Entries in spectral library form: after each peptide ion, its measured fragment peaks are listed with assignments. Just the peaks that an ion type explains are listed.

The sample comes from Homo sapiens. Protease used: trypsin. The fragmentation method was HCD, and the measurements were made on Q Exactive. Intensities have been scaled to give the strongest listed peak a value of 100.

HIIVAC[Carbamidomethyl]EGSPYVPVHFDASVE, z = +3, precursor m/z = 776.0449
223.155 : 100 = a2
251.150 : 96 = b2
233.128 : 72 = int(PY-CO)
261.123 : 70 = int(PY)
534.339 : 66 = b5
346.223 : 62 = b3-H2O
364.233 : 60 = b3
463.302 : 56 = b4
694.374 : 43 = b6
967.467 : 41 = b9
949.457 : 38 = b9-H2O
334.187 : 37 = int(PVH)
1000.473 : 36 = y9
596.283 : 35 = int(PVHFD)
667.320 : 32 = int(PVHFDA)
247.129 : 24 = y2
400.161 : 21 = int(HFD)
804.355 : 21 = y7
880.439 : 21 = b8
823.413 : 20 = b7
360.191 : 20 = int(PYV)
285.134 : 19 = int(HF)
481.256 : 17 = int(PVHF)
347.102 : 14 = int(C[Carbamidomethyl]EG)
Certainty: 0.99

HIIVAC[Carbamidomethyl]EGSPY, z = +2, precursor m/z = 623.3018
279.133 : 100 = y2
110.071 : 28 = imm H
251.150 : 25 = b2
223.155 : 24 = a2
346.223 : 17 = b3-H2O
364.233 : 16 = b3
136.076 : 14 = imm Y
102.055 : 11 = imm E
463.302 : 9 = b4
534.339 : 8 = b5
133.043 : 7 = imm C(cam)
159.076 : 5 = int(EG-CO)
187.071 : 4 = int(EG)
185.092 : 3 = int(SP)
182.080 : 3 = y1
694.371 : 3 = b6
435.309 : 3 = a4
Certainty: 0.99

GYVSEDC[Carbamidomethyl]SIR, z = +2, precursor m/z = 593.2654
193.097 : 100 = a2
866.367 : 67 = y7
221.091 : 52 = b2
136.075 : 49 = imm Y
175.119 : 45 = y1
535.264 : 29 = y4
86.097 : 26 = imm L/I
84.045 : 23 = imm E-H2O
187.107 : 20 = int(VS)
779.334 : 16 = y6
650.294 : 15 = y5
965.429 : 15 = y8
102.055 : 10 = imm E
133.043 : 10 = imm C(cam)
112.087 : 10 = imm R-NH3
158.092 : 6 = y1-NH3
Certainty: 0.99